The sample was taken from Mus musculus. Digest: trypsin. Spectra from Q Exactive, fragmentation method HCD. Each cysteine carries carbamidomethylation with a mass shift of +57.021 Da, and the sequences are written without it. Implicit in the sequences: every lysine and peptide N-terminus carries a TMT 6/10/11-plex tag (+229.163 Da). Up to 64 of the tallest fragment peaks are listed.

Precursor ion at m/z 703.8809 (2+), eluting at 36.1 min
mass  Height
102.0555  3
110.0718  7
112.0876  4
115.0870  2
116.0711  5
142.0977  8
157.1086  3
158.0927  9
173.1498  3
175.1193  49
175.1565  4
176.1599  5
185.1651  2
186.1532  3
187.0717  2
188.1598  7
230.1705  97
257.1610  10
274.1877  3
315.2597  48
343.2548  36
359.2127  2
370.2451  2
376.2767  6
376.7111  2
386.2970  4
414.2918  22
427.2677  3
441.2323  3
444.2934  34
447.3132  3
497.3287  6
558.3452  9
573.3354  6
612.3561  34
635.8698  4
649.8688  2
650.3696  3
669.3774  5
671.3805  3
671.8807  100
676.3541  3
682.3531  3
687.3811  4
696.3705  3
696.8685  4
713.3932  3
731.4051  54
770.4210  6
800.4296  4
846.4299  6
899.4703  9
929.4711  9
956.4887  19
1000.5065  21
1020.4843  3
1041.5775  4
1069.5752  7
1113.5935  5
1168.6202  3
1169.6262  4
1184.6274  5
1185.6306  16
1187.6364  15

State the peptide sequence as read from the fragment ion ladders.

A precursor at m/z 703.8809 with charge 2+ means a neutral mass of 1405.747 Da.

For the y series, read from the C-terminus and start from water plus a proton (19.018):
y1 175.1193: +156.1015 = R
y2 274.1877: +99.0684 = V
y4 444.2934: +170.1057 = maybe A + V, or G + L/I; order not shown
y5 573.3354: +129.0420 = E
y7 731.4051: +158.0697 = maybe A + S, or G + T; order not shown
y8 846.4299: +115.0248 = D
From the last y ion to the intact peptide (MH+): 560.32 = unidentified residues

b series, reading in from the N-terminus, initial value a proton (1.007):
b1 343.2548: +342.2475 = L/I with the terminal +229.16
b2 414.2918: +71.0370 = A
b4 676.3541: +262.0623 = maybe D + M(+15.99), or M + M; order not shown
b? 1020.4843: +344.1302 = unidentified residues
Subtracting water and the last b ion from MH+: 368.26 = unidentified residues

Given the precursor mass, the b ion at 414.2918 and the y ion at 846.4299 break bonds that are 147.04 apart: M(+15.99)
Given the precursor mass, the b ion at 1020.4843 and the y ion at 444.2934 break bonds that are 57.02 apart: G
Given the precursor mass, the b ion at 1020.4843 and the y ion at 274.1877 break bonds that are 113.09 apart: L/I

What the steps support is LAM(ox)D{158.0697}EGLVR; they leave the rest open. L = Leu or Ile.

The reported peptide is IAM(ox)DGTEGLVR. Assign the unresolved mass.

GT accounts for the 158.0697 gap (calc. 158.069).
The peptide's calculated mass is 1405.744 Da.

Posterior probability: 99%
Identified fragments: 102.0555 is imm. E | 112.0876 is imm. R-17 | 157.1086 is y1-18 | 158.0927 is y1-17 | 175.1193 is y1 | 230.1705 is intact tag | 257.1610 is y2-17 | 274.1877 is y2 | 315.2597 is a1 | 343.2548 is b1 | 370.2451 is y3-17 | 386.2970 is a2 | 414.2918 is b2 | 427.2677 is y4-17 | 444.2934 is y4 | 497.3287 is b3-64 | 573.3354 is y5 | 612.3561 is b4-64 | 669.3774 is b5-64 | 671.8807 is parent-64^2 | 676.3541 is b4 | 713.3932 is y7-18 | 731.4051 is y7 | 770.4210 is b6-64 | 846.4299 is y8 | 899.4703 is b7-64 | 929.4711 is y9-64 | 956.4887 is b8-64 | 1000.5065 is y10-64 | 1020.4843 is b8 | 1069.5752 is b9-64